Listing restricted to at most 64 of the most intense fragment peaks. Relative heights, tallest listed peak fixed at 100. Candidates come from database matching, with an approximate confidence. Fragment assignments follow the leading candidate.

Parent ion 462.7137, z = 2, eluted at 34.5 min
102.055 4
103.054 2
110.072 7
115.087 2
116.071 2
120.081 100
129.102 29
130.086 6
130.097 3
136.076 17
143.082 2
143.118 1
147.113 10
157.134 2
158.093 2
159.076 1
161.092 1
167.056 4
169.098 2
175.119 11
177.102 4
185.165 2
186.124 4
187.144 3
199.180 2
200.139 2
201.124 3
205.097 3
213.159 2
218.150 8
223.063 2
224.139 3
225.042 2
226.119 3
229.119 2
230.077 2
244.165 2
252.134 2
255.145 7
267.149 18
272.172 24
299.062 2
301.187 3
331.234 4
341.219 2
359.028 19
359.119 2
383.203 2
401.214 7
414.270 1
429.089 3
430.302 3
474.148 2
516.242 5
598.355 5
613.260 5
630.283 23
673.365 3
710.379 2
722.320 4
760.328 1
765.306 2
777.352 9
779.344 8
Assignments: 175.119: y1, 272.172: y2, 401.214: y3, 516.242: y4, 630.283: y5, 777.352: y6, 158.093: y1-NH3, 255.145: y2-NH3, 383.203: y3-H2O, 613.260: y5-NH3, 760.328: y6-NH3, 267.149: a2, 230.077: internal-ND, 359.119: internal-NDE, 102.055: Imm-E, 120.081: Imm-F
Rank 1: FFNDEPR (prob. 0.99)
Elemental formula: C42H57N11O13
Precursor error: -1.0 ppm
Source protein: LD23647p (Dmel\CG5787, Q9VK59)
Organism: Drosophila melanogaster
Order not shown by the fragments: none

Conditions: Sample origin: Drosophila melanogaster. Proteolytic enzyme: trypsin. Setup: Q Exactive, HCD.